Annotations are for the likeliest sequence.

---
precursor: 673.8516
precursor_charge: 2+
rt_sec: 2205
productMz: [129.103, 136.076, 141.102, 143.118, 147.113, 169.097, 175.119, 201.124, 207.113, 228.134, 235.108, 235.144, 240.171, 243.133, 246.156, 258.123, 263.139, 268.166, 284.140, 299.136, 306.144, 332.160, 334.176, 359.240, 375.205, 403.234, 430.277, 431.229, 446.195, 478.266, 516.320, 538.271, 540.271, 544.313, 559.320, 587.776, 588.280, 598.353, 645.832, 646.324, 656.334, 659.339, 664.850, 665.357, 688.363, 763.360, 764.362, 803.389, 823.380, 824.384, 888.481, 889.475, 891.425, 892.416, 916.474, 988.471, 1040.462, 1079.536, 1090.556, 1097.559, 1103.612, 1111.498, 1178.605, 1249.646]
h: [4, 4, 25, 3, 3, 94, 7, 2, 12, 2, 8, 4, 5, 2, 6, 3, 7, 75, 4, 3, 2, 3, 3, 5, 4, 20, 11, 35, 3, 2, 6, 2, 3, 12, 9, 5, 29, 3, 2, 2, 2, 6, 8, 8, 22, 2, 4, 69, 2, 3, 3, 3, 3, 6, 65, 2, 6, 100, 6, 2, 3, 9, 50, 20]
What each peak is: [(175.119, "y1"), (246.156, "y2"), (359.240, "y3"), (430.277, "y4"), (559.320, "y5"), (688.363, "y6"), (803.389, "y7"), (916.474, "y8"), (1079.536, "y9"), (540.271, "y9 2+"), (1178.605, "y10"), (1249.646, "y11"), (169.097, "b2"), (268.166, "b3"), (431.229, "b4"), (544.313, "b5"), (659.339, "b6"), (988.471, "b9"), (141.102, "a2"), (240.171, "a3"), (403.234, "a4"), (516.320, "a5"), (664.850, "p-H2O 2+"), (235.144, "internal VY-CO"), (263.139, "internal VY"), (334.176, "internal AVY"), (136.076, "imm. Y"), (665.357, "p-H2O 2+ isotope")]
Assignment: PAVYIDEEALAR (99%)
Mods: none
Molecular formula: C60H95N15O20
Precursor error: +0.6 ppm
Explained intensity: 81%
Bond coverage: 11 of 11
Order not shown by the fragments: none

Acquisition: Recorded for this sample: run type: standard. Dissociation method: HCD. Material: synthetic peptides.